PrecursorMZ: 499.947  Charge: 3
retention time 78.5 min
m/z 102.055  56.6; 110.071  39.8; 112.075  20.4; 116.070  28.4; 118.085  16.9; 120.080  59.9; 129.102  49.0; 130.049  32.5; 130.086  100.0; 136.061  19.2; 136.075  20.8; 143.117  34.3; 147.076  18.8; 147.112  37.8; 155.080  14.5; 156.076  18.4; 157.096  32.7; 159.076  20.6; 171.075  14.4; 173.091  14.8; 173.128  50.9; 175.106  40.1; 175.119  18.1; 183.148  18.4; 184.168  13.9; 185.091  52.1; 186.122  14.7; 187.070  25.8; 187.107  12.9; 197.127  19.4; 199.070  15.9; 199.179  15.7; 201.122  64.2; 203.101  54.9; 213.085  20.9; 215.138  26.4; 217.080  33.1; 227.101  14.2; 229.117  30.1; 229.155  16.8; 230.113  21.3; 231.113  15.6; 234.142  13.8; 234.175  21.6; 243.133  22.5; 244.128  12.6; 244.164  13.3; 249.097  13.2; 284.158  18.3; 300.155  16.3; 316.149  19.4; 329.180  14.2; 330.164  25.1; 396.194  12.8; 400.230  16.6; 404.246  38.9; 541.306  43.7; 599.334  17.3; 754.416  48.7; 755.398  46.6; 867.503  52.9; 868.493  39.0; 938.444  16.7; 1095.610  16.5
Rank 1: TTVTDILNVHGLSK
Confidence: 0.99
Calculated mass: 1496.8199 Da; Bonds covered: 8 of 13; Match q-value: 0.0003; Residues whose order the peaks leave open: V3-T4, D5-I6, N8-V9, G11-L12
Identified fragments: 110.071 immonium H; 129.102 y1-H2O; 130.086 y1-NH3; 147.112 y1; 175.106 a2; 185.091 b2-H2O; 203.101 b2; 234.142 y2; 284.158 b3-H2O; 316.149 int. VTD; 330.164 int. TDI; 404.246 y4; 541.306 y5; 754.416 y7; 867.503 y8; 1095.610 y10

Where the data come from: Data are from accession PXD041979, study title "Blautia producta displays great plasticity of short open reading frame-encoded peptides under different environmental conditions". Species: Blautia producta ATCC 27340 = DSM 2950. Sample details: strain: DSM 2950; genome: CP039126; material: cells; time: exponential phase; medium: YCFA; extract: low-molecular-weight fraction, basic depletion (ACN/TEAB). Enzymatic digestion was performed using trypsin. The peptide ions were fragmented by HCD.